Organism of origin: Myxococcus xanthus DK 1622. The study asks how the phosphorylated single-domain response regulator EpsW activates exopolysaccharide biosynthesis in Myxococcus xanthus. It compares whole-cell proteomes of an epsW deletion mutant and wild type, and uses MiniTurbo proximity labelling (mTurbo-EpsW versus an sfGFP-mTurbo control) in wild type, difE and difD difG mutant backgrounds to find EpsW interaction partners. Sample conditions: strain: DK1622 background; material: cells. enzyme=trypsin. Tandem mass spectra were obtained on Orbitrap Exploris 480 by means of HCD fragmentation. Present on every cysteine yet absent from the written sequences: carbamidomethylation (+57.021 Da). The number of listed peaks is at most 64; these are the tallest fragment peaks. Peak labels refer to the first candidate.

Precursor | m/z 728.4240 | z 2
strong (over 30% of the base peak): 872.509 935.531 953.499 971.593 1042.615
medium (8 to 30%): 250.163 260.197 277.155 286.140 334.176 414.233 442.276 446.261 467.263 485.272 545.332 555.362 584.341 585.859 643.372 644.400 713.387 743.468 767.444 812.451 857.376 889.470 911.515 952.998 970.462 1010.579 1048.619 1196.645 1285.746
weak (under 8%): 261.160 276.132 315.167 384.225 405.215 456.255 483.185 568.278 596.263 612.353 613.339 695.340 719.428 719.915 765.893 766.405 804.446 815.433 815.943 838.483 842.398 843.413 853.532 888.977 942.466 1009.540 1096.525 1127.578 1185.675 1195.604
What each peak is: 260.197 [y2] | 446.261 [y4] | 545.332 [y5] | 644.400 [y6] | 743.468 [y7] | 872.509 [y8] | 1042.615 [y10] | 585.859 [y11++] | 1285.746 [y12] | 643.372 [y12++] | 286.140 [b3] | 414.233 [b4] | 485.272 [b5] | 584.341 [b6] | 713.387 [b7] | 812.451 [b8] | 911.515 [b9] | 1010.579 [b10] | 1196.645 [b12] | 467.263 [b5-H2O] | 719.915 [prec-NH3++] | 315.167 [int(DKA)]
Putative peptide: GIDKAVEVVVGELK
Confidence: 99%
Precursor error: -0.7 ppm
Matched intensity: 43%
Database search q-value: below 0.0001
From protein: Chaperonin GroEL 1 (groEL1, Q1D3Y5)
Residues the ladder does not order: G1-I2, G11-E12, L13-K14